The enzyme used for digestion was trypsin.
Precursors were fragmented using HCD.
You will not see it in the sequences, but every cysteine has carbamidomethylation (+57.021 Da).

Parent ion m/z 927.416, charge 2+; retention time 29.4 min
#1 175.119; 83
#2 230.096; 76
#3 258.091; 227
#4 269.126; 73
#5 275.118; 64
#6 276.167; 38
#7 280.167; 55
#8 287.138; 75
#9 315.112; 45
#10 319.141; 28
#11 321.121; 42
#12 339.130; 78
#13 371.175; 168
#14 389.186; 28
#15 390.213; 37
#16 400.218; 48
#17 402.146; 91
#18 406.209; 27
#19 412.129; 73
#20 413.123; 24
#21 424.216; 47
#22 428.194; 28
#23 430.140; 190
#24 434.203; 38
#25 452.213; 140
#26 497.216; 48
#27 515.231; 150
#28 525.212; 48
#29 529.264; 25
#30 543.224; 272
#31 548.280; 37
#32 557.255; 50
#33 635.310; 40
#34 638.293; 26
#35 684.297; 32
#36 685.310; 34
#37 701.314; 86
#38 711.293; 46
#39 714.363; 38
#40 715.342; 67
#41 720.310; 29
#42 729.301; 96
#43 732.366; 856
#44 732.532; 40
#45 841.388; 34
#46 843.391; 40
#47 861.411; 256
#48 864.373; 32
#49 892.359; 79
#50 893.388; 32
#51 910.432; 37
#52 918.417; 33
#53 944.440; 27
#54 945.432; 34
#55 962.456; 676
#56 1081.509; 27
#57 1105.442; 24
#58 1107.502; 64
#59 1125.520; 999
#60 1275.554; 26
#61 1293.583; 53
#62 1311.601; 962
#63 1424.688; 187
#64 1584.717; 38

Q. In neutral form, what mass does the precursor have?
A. The value is 1852.817 Da, the product of (m/z − 1.00728) and 2.

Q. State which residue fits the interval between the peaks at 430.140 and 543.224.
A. Measured gap 113.084 versus residue mass 113.084: a match to leucine or isoleucine (L/I).

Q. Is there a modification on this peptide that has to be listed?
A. Yes, specifically deamidation on N1.

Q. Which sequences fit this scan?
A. N[Deamidated]GPCLWYTEPSGTNTR (confidence 99%)

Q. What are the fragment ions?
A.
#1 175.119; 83 y1
#2 230.096; 76 int(PC-28)
#3 258.091; 227 int(PC)
#4 269.126; 73 ?
#5 275.118; 64 ?
#6 276.167; 38 y2
#7 280.167; 55 ?
#8 287.138; 75 ?
#9 315.112; 45 int(GPC)
#10 319.141; 28 ?
#11 321.121; 42 ?
#12 339.130; 78 ?
#13 371.175; 168 int(PCL)
#14 389.186; 28 ?
#15 390.213; 37 y3
#16 400.218; 48 ?
#17 402.146; 91 a4
#18 406.209; 27 ?
#19 412.129; 73 b4-18
#20 413.123; 24 ?
#21 424.216; 47 ?
#22 428.194; 28 int(GPCL)
#23 430.140; 190 b4
#24 434.203; 38 ?
#25 452.213; 140 ?
#26 497.216; 48 ?
#27 515.231; 150 a5
#28 525.212; 48 b5-18
#29 529.264; 25 ?
#30 543.224; 272 b5
#31 548.280; 37 y5
#32 557.255; 50 int(PCLW)
#33 635.310; 40 y6
#34 638.293; 26 ?
#35 684.297; 32 ?
#36 685.310; 34 ?
#37 701.314; 86 a6
#38 711.293; 46 b6-18
#39 714.363; 38 ?
#40 715.342; 67 y7-17
#41 720.310; 29 ?
#42 729.301; 96 b6
#43 732.366; 856 y7
#44 732.532; 40 ?
#45 841.388; 34 y14(2+)
#46 843.391; 40 y8-18
#47 861.411; 256 y8
#48 864.373; 32 ?
#49 892.359; 79 ?
#50 893.388; 32 ?
#51 910.432; 37 ?
#52 918.417; 33 ?
#53 944.440; 27 y9-18
#54 945.432; 34 y9-17
#55 962.456; 676 y9
#56 1081.509; 27 ?
#57 1105.442; 24 b9-17
#58 1107.502; 64 y10-18
#59 1125.520; 999 y10
#60 1275.554; 26 ?
#61 1293.583; 53 y11-18
#62 1311.601; 962 y11
#63 1424.688; 187 y12
#64 1584.717; 38 y13

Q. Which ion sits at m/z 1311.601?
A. Ion y11 is the peak at m/z 1311.601: the last 11 residues (WYTEPSGTNTR), charge 1+.

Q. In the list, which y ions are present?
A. y1, y2, y3, y5, y6, y7, y8, y9, y10, y11, y12, y13 and y14.